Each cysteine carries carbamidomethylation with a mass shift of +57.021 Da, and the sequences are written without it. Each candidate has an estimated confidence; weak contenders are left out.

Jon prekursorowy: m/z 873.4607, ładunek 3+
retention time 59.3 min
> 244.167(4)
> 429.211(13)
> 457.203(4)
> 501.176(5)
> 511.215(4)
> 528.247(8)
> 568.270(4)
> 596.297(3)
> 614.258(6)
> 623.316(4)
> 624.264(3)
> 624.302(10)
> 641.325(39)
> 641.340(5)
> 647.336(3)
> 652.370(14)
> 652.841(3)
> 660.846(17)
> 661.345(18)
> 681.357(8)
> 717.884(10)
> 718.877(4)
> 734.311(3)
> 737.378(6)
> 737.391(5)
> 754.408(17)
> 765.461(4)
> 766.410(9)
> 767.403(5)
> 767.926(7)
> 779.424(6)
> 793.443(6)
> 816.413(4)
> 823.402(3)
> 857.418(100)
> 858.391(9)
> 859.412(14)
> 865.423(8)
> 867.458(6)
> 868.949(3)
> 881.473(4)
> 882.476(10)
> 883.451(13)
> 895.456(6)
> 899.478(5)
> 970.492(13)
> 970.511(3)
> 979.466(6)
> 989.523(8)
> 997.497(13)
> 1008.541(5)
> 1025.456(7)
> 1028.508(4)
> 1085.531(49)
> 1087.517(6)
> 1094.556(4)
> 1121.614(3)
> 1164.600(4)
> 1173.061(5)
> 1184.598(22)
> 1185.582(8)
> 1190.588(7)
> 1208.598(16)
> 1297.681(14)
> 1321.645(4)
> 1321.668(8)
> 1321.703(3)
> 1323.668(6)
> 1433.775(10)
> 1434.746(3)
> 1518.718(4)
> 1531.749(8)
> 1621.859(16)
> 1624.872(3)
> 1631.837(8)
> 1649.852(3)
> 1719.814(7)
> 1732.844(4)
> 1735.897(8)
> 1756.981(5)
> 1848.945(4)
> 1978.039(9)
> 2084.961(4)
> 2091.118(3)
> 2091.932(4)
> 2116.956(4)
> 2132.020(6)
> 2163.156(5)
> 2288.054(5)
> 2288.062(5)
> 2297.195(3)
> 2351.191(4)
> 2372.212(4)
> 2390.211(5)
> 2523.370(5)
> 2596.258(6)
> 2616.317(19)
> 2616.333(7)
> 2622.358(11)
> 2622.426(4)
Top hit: NLNDALIQ[Deamidated]NPNLLVDIPCNELPK, probability 65% / NLNDALIQN[Deamidated]PNLLVDIPCNELPK, probability 35%
The peaks do not settle the modification site.
Protein: Uncharacterized protein (D1632_12735, A0A3M7L8Y0)
Observed mass: 2617.360 Da
Interpreted peaks (top candidate): 244.167 y2, 857.418 y7, 429.211 y7²⁺, 970.511 y8, 1085.531 y9, 1184.598 y10, 1297.681 y11, 1621.859 y14, 1735.897 y15, 1978.039 y17, 989.523 y17²⁺, 2091.118 y18, 457.203 b4, 528.247 b5, 641.325 b6, 754.408 b7, 883.451 b8, 997.497 b9, 1094.556 b10, 1208.598 b11, 1321.668 b12, 1434.746 b13, 511.215 b5-NH3, 623.316 b6-H2O, 624.302 b6-NH3, 737.378 b7-NH3, 979.466 b9-H2O, 1190.588 b11-H2O, 1631.837 b15-NH3, 867.458 precursor-H2O³⁺, 501.176 int PCNE, 614.258 int PCNEL, 652.370 int PNLLVD

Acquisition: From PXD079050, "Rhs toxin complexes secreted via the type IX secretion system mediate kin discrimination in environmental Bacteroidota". This sample is of Chryseobacterium nematophagum origin. Sample conditions: material: culture supernatant (secreted proteins); genotype: wild type; time: overnight culture; extract: TCA precipitation. The enzyme used for digestion was trypsin. For these measurements the instrument was timsTOF HT.